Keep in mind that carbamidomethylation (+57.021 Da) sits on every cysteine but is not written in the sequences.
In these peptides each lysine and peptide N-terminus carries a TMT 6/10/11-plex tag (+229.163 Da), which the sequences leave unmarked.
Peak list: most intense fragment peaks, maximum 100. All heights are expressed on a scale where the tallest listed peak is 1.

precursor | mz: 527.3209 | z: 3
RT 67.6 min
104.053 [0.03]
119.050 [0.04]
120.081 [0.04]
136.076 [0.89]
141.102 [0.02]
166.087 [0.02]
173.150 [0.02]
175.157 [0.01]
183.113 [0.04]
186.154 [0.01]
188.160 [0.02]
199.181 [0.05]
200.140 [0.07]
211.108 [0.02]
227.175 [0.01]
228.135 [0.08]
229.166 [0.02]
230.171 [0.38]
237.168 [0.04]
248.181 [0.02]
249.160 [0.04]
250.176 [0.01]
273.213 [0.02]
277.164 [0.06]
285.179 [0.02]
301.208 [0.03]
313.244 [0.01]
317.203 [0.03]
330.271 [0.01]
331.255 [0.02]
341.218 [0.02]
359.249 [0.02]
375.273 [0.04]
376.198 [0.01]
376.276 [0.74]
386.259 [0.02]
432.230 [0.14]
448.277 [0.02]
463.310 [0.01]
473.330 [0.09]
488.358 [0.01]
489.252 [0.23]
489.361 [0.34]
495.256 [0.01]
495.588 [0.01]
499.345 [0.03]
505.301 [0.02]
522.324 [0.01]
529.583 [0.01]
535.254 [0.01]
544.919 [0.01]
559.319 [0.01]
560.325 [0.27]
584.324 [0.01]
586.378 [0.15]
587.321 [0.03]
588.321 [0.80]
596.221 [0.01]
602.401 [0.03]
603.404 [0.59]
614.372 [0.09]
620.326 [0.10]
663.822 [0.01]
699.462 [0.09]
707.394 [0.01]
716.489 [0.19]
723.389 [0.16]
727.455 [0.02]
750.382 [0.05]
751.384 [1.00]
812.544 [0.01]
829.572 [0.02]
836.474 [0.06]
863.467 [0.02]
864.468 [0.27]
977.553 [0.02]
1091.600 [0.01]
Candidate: SDGVYIINLK
How sure: 0.99
Modified residues: only the fixed ones
Mass error: +1.4 ppm
Share of listed intensity explained: 84%
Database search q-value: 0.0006
Measured neutral mass: 1578.941 Da
Stretches of unproven order: none
Annotation: 136.076 -> imm(Y); 199.181 -> internal II-CO; 200.140 -> internal IN-CO; 227.175 -> internal II; 228.135 -> internal IN; 230.171 -> tag ion; 317.203 -> b(1); 341.218 -> internal IIN; 359.249 -> y(1)-NH3; 376.276 -> y(1); 432.230 -> b(2); 489.252 -> b(3); 489.361 -> y(2); 560.325 -> a(4); 586.378 -> y(3)-NH3; 588.321 -> b(4); 603.404 -> y(3); 699.462 -> y(4)-NH3; 716.489 -> y(4); 723.389 -> a(5); 751.384 -> b(5); 812.544 -> y(5)-NH3; 829.572 -> y(5); 836.474 -> a(6); 864.468 -> b(6); 977.553 -> b(7); 1091.600 -> b(8)

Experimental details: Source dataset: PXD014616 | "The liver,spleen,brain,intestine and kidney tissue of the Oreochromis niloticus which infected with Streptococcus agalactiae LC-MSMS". Sampled organism(s): Oreochromis niloticus niloticus. Conditions of this sample: fraction: 5. Cleavage enzyme: trypsin. Fragmentation was carried out by HCD, with Q Exactive as the instrument.